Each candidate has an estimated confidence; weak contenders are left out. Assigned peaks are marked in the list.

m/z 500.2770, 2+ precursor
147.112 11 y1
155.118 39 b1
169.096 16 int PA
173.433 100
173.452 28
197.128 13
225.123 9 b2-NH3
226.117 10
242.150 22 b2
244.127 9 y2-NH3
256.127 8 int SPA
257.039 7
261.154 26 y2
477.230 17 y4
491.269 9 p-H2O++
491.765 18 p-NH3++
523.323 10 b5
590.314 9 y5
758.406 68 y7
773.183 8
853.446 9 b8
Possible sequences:
  (+26.02)-KSPAISENK (fairly confident)
Matched intensity: 63%
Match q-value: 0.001
Source protein: Cysteine synthase (cysK, Q186F0)
Residues: 205-213
Species: Clostridioides difficile
Residues whose order the peaks leave open: P3-A4, S6-E7

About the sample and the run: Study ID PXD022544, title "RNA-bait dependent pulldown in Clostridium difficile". This sample is of Clostridioides difficile 630 origin. Experimental condition: strain: 630; material: cell lysate; extract: RNA-bait pull-down eluate (streptavidin beads). The sample was digested using trypsin. Instrument used: Orbitrap Fusion. Fragmentation used: HCD.